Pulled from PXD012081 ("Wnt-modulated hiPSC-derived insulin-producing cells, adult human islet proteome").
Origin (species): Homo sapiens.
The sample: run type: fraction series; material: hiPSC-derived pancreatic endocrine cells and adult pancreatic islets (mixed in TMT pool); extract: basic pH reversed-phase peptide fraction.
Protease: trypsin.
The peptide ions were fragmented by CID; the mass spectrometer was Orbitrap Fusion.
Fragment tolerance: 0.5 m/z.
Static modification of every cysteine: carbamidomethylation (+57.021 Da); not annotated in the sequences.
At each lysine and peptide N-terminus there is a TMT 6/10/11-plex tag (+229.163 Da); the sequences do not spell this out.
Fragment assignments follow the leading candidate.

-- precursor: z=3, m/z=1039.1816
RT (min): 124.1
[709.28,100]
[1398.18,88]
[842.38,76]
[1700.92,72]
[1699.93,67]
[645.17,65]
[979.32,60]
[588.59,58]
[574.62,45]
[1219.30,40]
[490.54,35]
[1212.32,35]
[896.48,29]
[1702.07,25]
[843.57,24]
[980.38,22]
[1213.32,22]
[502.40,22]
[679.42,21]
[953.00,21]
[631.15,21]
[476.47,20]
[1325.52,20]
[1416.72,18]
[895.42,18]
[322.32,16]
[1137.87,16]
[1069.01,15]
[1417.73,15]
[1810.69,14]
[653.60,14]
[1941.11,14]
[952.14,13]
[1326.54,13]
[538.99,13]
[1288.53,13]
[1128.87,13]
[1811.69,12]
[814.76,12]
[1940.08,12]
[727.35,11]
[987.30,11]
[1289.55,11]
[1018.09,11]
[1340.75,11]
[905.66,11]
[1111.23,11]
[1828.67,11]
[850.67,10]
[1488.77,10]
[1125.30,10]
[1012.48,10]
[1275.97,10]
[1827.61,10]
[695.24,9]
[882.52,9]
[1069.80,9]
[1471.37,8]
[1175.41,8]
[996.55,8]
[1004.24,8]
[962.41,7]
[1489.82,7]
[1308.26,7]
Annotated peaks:
322.32	y2 +FR
679.42	y5 +IED
895.42	y7 +TD
1125.30	y9 +TE
1212.32	y10 +S
1325.52	y11 +L
1488.77	y12 +Y
1699.93	y14 +PN
850.67	y14^2
1827.61	y15 +Q
1069.01	y18^2 +PVI
1137.87	y19^2 +H
502.40	b3 +SAN
727.35	b5 +PQ
842.38	b6 +D
979.32	b7 +H
490.54	b7^2
538.99	b8^2 +P
1175.41	b9 +V
588.59	b9^2
1288.53	b10 +I
645.17	b10^2
1416.72	b11 +Q
814.76	b13^2 +PN
1111.23	b18^2
1219.30	b20^2 +TD
1275.97	b21^2 +I
1471.37	b24^2 +EDF
709.28	b11^2 or b5-H2O
843.57	b6+i
980.38	b7+i
1213.32	y10+i
1289.55	b10+i
1326.54	y11+i
1417.73	b11+i
1489.82	y12+i
1700.92	y14+i
1828.67	y15+i
Hits:
#1 SANPQDHPVIQPNYLSTETDIEDFR (prob. 0.99)
PTMs: only the fixed ones | Monoisotopic mass: 3114.5097 Da | Mass error: +4.3 ppm | Bonds covered: 17 of 24 | Protein match: Choline dehydrogenase, mitochondrial (CHDH, Q8NE62) | Observed mass: 3114.523 Da